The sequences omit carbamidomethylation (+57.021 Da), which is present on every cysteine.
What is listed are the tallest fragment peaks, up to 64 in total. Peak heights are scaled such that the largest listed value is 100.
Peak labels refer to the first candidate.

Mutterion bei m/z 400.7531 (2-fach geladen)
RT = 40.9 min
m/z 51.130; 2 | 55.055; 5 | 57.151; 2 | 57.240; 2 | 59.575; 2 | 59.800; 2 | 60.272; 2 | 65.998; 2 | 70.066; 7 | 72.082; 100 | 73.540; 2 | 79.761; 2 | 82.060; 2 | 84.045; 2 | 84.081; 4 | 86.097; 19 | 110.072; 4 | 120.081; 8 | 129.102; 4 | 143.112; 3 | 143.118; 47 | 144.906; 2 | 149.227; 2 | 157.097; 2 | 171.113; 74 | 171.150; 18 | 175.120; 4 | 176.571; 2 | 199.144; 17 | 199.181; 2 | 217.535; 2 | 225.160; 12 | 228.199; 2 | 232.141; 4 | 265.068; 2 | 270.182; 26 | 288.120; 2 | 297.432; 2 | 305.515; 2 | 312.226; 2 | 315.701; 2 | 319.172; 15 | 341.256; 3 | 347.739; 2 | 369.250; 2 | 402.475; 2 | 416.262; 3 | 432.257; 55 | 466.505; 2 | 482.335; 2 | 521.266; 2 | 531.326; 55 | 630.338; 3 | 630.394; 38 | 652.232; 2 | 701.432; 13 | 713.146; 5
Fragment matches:
y1	175.12
y2	232.14
y3	319.17
y4	432.26
y5	531.33
y6	630.39
y6²⁺	315.70
y7	701.43
b2	171.11
b3	270.18
b4	369.25
b5	482.34
a2	143.12
a4	341.26
VV-CO internal	171.15
VV internal	199.14
imm. V	72.08
imm. L/I	86.10
Candidates, best first:
1. VAVVLSGR | 0.99
Mods: none; Elemental formula: C35H65N11O10; Mass error: +0.1 ppm; Share of listed intensity explained: 82%; Bond coverage: 7 of 7; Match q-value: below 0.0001; Source protein: Large subunit ribosomal protein L27e (CNAG_00779, J9VMM1); Position in protein: 10-17; Order taken from the database: none

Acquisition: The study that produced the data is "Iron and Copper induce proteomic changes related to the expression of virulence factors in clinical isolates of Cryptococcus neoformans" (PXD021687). The sample analysed here came from Cryptococcus neoformans VNI. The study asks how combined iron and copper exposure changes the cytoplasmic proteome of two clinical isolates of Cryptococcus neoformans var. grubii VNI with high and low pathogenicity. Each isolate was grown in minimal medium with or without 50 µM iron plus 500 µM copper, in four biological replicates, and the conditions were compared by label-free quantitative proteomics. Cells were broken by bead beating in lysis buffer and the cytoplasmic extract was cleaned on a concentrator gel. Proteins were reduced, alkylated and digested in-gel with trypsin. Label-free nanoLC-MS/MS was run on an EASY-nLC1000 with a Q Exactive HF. Recorded for this sample: strain: clinical isolate 2807 (VNI); material: cytoplasmic protein extract of yeast cells; medium: minimal medium. Protease used: trypsin. The measurements were made on Q Exactive HF.